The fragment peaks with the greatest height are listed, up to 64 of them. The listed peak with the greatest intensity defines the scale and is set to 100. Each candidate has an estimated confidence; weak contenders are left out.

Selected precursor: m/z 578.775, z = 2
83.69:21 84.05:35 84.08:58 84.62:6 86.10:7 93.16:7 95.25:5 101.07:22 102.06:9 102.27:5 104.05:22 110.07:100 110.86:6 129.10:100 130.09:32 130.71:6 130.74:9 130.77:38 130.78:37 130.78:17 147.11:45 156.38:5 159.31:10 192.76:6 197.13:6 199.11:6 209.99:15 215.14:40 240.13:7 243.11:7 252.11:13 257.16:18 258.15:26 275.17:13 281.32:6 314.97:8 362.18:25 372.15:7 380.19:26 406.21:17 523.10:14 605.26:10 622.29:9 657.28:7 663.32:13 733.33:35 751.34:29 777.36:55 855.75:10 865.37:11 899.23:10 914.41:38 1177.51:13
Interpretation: ELHNQEMQK
Assignment confidence: firm, 99%
Elemental formula: C47H77N15O17S | Monoisotopic mass: 1155.5343 Da | Intensity explained: 74% | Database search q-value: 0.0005 | Protein: Splicing factor, proline- and glutamine-rich (SFPQ, P23246) | Position in protein: 551-559 | Observed mass: 1155.535 Da
Assigned peaks:
83.69 21 ?
84.05 35 imm(E-H2O)
84.08 58 imm(K-NH3)
84.62 6 ?
86.10 7 imm(L/I)
93.16 7 ?
95.25 5 ?
101.07 22 imm(Q)
102.06 9 a1
102.27 5 ?
104.05 22 imm(M)
110.07 100 imm(H)
110.86 6 ?
129.10 100 y1-H2O
130.09 32 y1-NH3
130.71 6 ?
130.74 9 ?
130.77 38 ?
130.78 37 ?
130.78 17 ?
147.11 45 y1
156.38 5 ?
159.31 10 ?
192.76 6 ?
197.13 6 ?
199.11 6 ?
209.99 15 ?
215.14 40 a2
240.13 7 ?
243.11 7 NQ internal
252.11 13 HN internal
257.16 18 y2-H2O
258.15 26 y2-NH3
275.17 13 y2
281.32 6 ?
314.97 8 ?
362.18 25 b3-H2O
372.15 7 NQE internal
380.19 26 b3
406.21 17 y3
523.10 14 ?
605.26 10 b5-NH3
622.29 9 b5
657.28 7 ?
663.32 13 y5
733.33 35 b6-H2O
751.34 29 b6
777.36 55 y6
855.75 10 ?
865.37 11 ?
899.23 10 ?
914.41 38 y7
1177.51 13 ?

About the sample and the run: Sample: Homo sapiens. Conditions of this sample: material: leukemic blasts; clinical group: acute myeloid leukemia; extract: MHC class I peptides. Data were acquired on peptides that had not been treated with a protease. Instrument of acquisition: Q Exactive HF.